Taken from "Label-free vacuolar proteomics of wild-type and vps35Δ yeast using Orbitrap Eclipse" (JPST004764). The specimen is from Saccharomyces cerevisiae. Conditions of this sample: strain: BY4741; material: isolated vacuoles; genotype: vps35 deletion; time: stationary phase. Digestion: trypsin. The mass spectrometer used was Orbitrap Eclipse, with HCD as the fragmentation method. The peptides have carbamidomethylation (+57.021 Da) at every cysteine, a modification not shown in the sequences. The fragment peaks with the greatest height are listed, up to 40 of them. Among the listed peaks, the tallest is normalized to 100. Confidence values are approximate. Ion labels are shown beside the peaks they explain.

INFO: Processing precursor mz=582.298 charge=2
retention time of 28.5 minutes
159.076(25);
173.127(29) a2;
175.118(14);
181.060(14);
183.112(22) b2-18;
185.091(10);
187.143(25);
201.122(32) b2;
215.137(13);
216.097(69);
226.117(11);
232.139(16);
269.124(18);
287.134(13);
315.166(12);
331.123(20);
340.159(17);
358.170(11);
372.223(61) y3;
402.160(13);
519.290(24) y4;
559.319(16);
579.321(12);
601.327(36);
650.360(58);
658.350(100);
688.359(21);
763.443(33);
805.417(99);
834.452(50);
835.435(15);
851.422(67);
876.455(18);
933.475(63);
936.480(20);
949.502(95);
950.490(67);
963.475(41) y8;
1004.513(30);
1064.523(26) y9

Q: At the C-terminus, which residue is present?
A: Lysine, i.e. K.

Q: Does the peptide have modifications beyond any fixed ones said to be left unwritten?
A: No, none.

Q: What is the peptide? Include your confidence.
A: VTESDIFPQK
Estimated probability: 90%
Apparently also in the isolation window: SQVYEIVDGR (2+), giving y1 175.118, b2 216.097, y2 232.139, b3 315.166, y5 559.319, y6 688.359, y7 851.422, y8 950.490